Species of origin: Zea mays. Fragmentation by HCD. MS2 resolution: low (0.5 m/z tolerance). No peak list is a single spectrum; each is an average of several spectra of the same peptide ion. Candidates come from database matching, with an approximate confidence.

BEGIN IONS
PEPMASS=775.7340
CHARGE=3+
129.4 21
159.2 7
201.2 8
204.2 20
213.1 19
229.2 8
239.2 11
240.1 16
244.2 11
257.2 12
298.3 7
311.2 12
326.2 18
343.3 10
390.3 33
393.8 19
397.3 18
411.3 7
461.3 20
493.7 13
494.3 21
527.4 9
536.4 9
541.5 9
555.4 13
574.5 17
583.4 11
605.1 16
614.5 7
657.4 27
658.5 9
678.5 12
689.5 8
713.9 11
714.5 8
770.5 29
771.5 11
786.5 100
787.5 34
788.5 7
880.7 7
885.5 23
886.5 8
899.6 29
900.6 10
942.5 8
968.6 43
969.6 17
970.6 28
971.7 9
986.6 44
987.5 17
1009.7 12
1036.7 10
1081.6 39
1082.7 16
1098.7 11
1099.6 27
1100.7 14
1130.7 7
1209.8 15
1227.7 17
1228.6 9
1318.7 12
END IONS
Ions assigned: y2+ +GK (204.2), y3+ +W (390.3), y4+ +A (461.3), y5+ +I (574.5), y6+ +D (689.5), y7+ +P (786.5), y7++ (393.8), y8+ +L (899.6), y9+ +A (970.6), y10+ +Q (1098.7), b3+ +N[Deamidated]GA (244.2), b5+ +LH (494.3), b6+ +Y (657.4), b8+ +ID (885.5), b9+ +T (986.6), b10+ +I (1099.6), b11+ +Q (1227.7), b12++ +Q (678.5), b13++ +A (713.9), b18++ (968.6), b7+ or b14++ (770.5), W immonium (159.2), b6+ isotope (658.5), y7+ isotope (787.5), b8+ isotope (886.5), y8+ isotope (900.6), y9+ isotope (971.7), b9+ isotope (987.5), b10+ isotope (1100.7), b11+ isotope (1228.6)
Top hit: N[Deamidated]GALHYIDTIQQALPDIAWGK
Est. probability: 99%
Mods: deamidation on N1
Chemical formula: C106H161N27O32
Theoretical neutral mass: 2324.1801 Da
Intensity explained: 61%
Cleavages seen: 15 of 20